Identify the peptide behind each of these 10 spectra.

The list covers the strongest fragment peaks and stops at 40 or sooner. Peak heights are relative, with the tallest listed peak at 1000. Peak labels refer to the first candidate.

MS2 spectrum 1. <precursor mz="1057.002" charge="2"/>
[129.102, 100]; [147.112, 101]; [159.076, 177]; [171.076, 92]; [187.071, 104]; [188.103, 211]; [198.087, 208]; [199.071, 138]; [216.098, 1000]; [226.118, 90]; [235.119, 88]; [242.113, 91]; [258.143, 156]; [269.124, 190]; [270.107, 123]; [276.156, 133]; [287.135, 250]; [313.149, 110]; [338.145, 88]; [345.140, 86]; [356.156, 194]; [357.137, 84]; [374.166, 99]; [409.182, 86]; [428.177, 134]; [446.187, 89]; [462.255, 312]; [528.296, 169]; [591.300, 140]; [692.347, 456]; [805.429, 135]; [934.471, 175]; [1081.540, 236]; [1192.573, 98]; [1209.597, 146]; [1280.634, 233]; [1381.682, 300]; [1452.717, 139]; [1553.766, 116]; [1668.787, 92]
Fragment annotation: 147.11 y1 +K | 276.16 y2 +E | 462.26 y4 +SV | 591.30 y5 +E | 692.35 y6 +T | 805.43 y7 +I | 934.47 y8 +E | 1081.54 y9 +F | 1209.60 y10 +Q | 1280.63 y11 +A | 1381.68 y12 +T | 1452.72 y13 +A | 1553.77 y14 +T | 1668.79 y15 +D | 216.10 b2 +NT | 287.14 b3 +A | 374.17 b4 +S | 129.10 y1-H2O | 258.14 y2-H2O | 1192.57 y10-NH3 | 198.09 b2-H2O | 199.07 b2-NH3 | 269.12 b3-H2O | 270.11 b3-NH3 | 356.16 b4-H2O | 357.14 b4-NH3 | 428.18 b5-NH3 | 188.10 a2 | 159.08 internal AS | 187.07 internal AD | 345.14 internal ASAD
Match: NTASADTATAQFEITESVEK (0.99)
Order taken from the database: N1-T2, S17-V18

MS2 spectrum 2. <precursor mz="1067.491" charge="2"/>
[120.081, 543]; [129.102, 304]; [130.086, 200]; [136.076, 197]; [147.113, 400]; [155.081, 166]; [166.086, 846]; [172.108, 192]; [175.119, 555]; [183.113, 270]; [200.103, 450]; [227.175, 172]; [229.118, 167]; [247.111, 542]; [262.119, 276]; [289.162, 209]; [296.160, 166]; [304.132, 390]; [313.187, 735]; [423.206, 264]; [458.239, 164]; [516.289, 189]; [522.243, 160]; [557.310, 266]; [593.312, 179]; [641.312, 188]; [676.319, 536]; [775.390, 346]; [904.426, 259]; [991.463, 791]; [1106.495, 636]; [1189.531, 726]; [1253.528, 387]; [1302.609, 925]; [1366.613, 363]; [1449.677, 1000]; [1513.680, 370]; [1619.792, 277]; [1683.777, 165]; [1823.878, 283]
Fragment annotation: 175.12 y1 +R | 289.16 y2 +N | 516.29 y4 +NI | 676.32 y5 +C(cam) | 775.39 y6 +V | 904.43 y7 +E | 991.46 y8 +S | 1106.50 y9 +D | 1253.53 y10 +M(ox) | 1366.61 y11 +L | 1513.68 y12 +F | 1683.78 y14 +GL | 247.11 b2 +VM(ox) | 304.13 b3 +G | 1189.53 y10-CH4SO | 1302.61 y11-CH4SO | 1449.68 y12-CH4SO | 1619.79 y14-CH4SO | 1823.88 y16-CH4SO | 183.11 b2-CH4SO | 557.31 b6-CH4SO | 229.12 internal EV | 262.12 internal GFG | 120.08 immonium F
Match: VM(ox)GFGLFLM(ox)DSEVC(cam)NINR (0.99)
Order taken from the database: V1-M2, G5-L6, N15-I16

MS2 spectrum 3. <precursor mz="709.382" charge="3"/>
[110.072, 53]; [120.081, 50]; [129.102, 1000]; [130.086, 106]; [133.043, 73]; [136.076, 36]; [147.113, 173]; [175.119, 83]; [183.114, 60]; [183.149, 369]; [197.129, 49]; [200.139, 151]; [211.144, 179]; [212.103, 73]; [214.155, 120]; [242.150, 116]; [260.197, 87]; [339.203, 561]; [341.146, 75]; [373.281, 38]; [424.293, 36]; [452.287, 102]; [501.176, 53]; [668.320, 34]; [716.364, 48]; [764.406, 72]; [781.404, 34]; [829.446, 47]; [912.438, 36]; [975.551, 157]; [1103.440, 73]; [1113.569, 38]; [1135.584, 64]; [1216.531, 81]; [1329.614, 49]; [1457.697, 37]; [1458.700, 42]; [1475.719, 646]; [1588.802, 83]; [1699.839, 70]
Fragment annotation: 147.11 y1 +K | 260.20 y2 +L | 373.28 y3 +I | 975.55 y8 | 1135.58 y9 +C(cam) | 1475.72 y12 +PNE | 1588.80 y13 +I | 200.14 b2 +AK | 129.10 y1-H2O | 130.09 y1-NH3 | 1457.70 y12-H2O | 1458.70 y12-NH3 | 1699.84 y14-NH3 | 183.11 b2-NH3 | 197.13 b4-NH3++ | 339.20 internal PIQ | 341.15 internal PNE | 452.29 internal PIQI | 501.18 internal PNEC(cam) | 716.36 internal PFKDDI | 120.08 immonium F | 133.04 immonium C(cam)
Match: AKPIQIPNEC(cam)PFKDDILK (0.90)
Order taken from the database: A1-K2, P3-Q5, P7-E9, P11-D15

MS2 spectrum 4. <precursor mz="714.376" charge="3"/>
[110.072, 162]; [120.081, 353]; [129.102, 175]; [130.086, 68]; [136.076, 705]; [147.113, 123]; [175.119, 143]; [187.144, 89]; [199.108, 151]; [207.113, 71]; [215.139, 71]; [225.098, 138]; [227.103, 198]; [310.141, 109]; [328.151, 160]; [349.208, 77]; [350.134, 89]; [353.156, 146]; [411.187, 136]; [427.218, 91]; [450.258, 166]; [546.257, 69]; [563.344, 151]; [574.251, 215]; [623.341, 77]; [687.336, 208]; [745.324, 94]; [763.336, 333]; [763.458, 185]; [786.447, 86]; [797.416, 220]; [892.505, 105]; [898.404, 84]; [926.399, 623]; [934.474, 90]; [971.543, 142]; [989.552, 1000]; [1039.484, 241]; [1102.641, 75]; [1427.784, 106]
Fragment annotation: 147.11 y1 +K | 349.21 y3 +TT | 450.26 y4 +T | 563.34 y5 +L | 763.46 y7 +TV | 892.51 y8 +E | 989.55 y9 +P | 1102.64 y10 +L | 225.10 b2 +SH | 353.16 b3 +Q | 763.34 b7 | 926.40 b8 +Y | 1039.48 b9 +I | 129.10 y1-H2O | 130.09 y1-NH3 | 971.54 y9-H2O | 745.32 b7-H2O | 898.40 a8 | 187.14 internal LT-CO | 199.11 internal PE-CO | 215.14 internal LT | 227.10 internal PE | 310.14 internal PET-H2O | 328.15 internal PET | 411.19 internal PPSE | 427.22 internal PETV | 574.25 internal PPSEY | 687.34 internal PPSEYI | 110.07 immonium H | 136.08 immonium Y
Match: SHQPPSEYILPETVLTTTK (0.99)
Order taken from the database: S1-H2, P4-E7, T13-V14

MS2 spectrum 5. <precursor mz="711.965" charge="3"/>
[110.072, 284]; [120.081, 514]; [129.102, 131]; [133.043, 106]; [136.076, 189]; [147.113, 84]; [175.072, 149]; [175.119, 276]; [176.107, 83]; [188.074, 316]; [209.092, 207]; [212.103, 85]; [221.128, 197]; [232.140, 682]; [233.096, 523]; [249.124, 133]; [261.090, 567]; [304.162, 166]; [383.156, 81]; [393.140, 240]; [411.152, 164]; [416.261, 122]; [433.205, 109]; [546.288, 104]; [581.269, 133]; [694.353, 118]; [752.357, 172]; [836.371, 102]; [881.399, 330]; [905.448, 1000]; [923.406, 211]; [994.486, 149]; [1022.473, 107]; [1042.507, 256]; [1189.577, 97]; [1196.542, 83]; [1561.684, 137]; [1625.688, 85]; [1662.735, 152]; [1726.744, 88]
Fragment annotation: 175.12 y1 +R | 232.14 y2 +G | 581.27 y5 +YAD | 694.35 y6 +I | 905.45 y8 +PN | 1042.51 y9 +H | 1189.58 y10 +F | 1625.69 y13 +C(cam)EM(ox) | 1726.74 y14 +T | 261.09 b2 +ME | 1561.68 y13-CH4SO | 1662.74 y14-CH4SO | 233.10 a2 | 212.10 internal PN | 221.13 internal FT-CO | 249.12 internal FT | 110.07 immonium H | 120.08 immonium F | 133.04 immonium C(cam) | 136.08 immonium Y
Match: MEFTC(cam)EM(ox)FHPNIYADGR (0.99)
Order taken from the database: M1-E2, C5-M7, P10-N11, Y13-D15

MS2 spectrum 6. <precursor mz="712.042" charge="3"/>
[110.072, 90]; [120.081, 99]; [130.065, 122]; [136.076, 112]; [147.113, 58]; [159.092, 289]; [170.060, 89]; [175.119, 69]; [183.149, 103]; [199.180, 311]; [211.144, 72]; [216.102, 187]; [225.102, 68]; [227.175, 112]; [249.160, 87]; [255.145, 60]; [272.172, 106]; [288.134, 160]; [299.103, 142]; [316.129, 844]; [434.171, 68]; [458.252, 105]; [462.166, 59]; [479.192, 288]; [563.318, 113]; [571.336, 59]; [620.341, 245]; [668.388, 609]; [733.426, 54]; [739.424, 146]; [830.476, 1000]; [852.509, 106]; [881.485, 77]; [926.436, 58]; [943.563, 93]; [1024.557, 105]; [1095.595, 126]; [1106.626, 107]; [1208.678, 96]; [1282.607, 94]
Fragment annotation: 175.12 y1 +R | 272.17 y2 +P | 458.25 y3 +W | 571.34 y4 +L | 668.39 y5 +P | 739.42 y6 +A | 852.51 y7 +L | 1024.56 y9 +GD | 1095.60 y10 +A | 1208.68 y11 +L | 227.18 b2 +LL | 926.44 b8 | 1282.61 b12 | 255.15 y2-NH3 | 199.18 a2 | 110.07 immonium H | 159.09 immonium W
Match: LLTDSQHMLAGDLAPLWPR (0.99)
Order taken from the database: T3-M8, G11-D12

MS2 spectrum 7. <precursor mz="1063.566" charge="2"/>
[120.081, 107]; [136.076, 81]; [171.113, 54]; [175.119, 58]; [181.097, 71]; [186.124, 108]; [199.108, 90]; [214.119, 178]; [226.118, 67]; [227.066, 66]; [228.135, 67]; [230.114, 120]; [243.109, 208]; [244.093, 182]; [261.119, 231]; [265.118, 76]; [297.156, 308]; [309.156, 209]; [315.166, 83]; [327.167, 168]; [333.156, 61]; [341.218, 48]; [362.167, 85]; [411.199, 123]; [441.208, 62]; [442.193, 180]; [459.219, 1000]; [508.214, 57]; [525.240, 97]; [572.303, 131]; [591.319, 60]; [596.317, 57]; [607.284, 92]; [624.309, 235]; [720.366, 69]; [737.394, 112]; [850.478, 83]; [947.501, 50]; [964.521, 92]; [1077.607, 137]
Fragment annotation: 261.12 y2 +QN | 362.17 y3 +T | 459.22 y4 +P | 572.30 y5 +L | 214.12 b2 +NV | 315.17 b3 +T | 591.32 b5 +YL | 243.11 y2-H2O | 244.09 y2-NH3 | 441.21 y4-H2O | 442.19 y4-NH3 | 297.16 b3-H2O | 186.12 a2 | 171.11 internal PT-CO | 181.10 internal PT-H2O | 199.11 internal PT | 226.12 internal PQ | 228.14 internal LN | 230.11 internal TQ | 265.12 internal TY | 309.16 internal PTQ-H2O | 327.17 internal PTQ | 341.22 internal LLN | 411.20 internal PQGQ | 525.24 internal PQGQN | 624.31 internal PQGQNV | 136.08 immonium Y
Match: NVTYLPQGQNVLLNLPTQN (0.90)
Order taken from the database: N1-V2, Y4-L5, P6-N14, Q18-N19

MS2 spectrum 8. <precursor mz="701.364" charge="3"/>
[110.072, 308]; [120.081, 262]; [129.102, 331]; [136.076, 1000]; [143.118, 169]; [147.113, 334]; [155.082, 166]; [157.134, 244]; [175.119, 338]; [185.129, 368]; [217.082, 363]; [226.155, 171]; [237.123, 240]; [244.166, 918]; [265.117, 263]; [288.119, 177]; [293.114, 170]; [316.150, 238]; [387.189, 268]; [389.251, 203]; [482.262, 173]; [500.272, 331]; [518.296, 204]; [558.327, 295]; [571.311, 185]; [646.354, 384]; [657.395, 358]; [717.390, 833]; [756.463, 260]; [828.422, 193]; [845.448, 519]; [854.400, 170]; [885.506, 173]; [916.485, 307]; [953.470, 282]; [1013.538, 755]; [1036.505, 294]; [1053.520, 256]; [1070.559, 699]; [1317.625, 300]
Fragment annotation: 147.11 y1 +K | 244.17 y2 +P | 558.33 y5 +SNI | 657.40 y6 +V | 756.46 y7 +V | 885.51 y8 +E | 217.08 b2 +TD | 854.40 b8 | 953.47 b9 +V | 129.10 y1-H2O | 226.16 y2-H2O | 1036.51 b10-H2O | 110.07 immonium H | 136.08 immonium Y
Match: TDQLTHTGVTYEVVSNIPK (0.99)
Order taken from the database: T1-D2, Q3-G8, T10-Y11, S15-I17

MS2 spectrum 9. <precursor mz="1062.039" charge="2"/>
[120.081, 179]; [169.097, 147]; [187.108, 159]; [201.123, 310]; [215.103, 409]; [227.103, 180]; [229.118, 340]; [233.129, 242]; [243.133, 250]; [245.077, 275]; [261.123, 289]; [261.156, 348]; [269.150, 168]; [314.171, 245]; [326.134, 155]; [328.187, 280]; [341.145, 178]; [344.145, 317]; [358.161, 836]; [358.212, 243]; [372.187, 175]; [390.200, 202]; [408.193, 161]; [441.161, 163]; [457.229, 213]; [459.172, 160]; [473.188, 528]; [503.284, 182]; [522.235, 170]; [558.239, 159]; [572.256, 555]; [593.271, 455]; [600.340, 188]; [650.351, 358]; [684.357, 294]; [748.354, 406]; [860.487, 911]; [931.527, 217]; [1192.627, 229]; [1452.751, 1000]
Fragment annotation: 261.16 y2 +NK | 390.20 y3 +E | 503.28 y4 +L | 650.35 y5 +F | 860.49 y7 +PI | 931.53 y8 +A | 1192.63 y10 +FN | 1452.75 y12 +PY | 215.10 b2 +VD | 328.19 b3 +I | 457.23 b4 +E | 572.26 b5 +D | 372.19 y3-H2O | 187.11 a2 | 169.10 internal AP | 201.12 internal DI-CO | 229.12 internal DI | 233.13 internal PY-CO | 243.13 internal IE | 245.08 internal ED | 261.12 internal PY | 326.13 internal EDV-H2O | 344.15 internal EDV | 358.16 internal DIE | 358.21 internal PIF | 408.19 internal PYF | 473.19 internal DIED | 522.24 internal PYFN | 593.27 internal PYFNA | 600.34 internal PIFLE | 120.08 immonium F
Match: VDIEDVPYFNAPIFLENK (0.99)
Order taken from the database: V1-D2, P7-Y8, F9-N10, P12-I13, N17-K18

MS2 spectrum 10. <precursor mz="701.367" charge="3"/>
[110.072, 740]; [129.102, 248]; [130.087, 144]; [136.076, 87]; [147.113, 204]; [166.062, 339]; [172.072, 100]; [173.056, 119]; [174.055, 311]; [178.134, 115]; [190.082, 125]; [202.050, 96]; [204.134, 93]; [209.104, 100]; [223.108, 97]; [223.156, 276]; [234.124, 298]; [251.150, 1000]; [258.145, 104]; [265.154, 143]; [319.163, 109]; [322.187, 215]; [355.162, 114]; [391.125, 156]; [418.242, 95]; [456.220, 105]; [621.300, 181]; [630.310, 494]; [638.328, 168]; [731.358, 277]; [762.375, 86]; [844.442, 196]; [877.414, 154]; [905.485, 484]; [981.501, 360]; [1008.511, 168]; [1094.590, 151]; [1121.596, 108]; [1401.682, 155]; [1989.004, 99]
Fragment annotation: 147.11 y1 +K | 630.31 y5 | 731.36 y6 +T | 844.44 y7 +L | 981.50 y8 +H | 1094.59 y9 +L | 1989.00 y17 | 251.15 b2 +LH | 322.19 b3 +A | 1008.51 b9 | 1121.60 b10 +L | 129.10 y1-H2O | 130.09 y1-NH3 | 258.15 y2-H2O | 877.41 b8-H2O | 223.16 a2 | 209.10 internal HA | 355.16 internal PEQ | 110.07 immonium H
Match: LHATNQETILHLTPEQEK (0.99)
Order taken from the database: T4-I9, P14-E17

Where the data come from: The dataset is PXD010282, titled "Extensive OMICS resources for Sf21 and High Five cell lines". Species in the dataset: Spodoptera frugiperda and Trichoplusia ni. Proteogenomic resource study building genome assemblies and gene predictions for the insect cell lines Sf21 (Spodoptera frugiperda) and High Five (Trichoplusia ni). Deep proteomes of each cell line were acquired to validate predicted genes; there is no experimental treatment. Digestion protease: trypsin. The software merged each recognised isotope cluster into one peak at charge 1.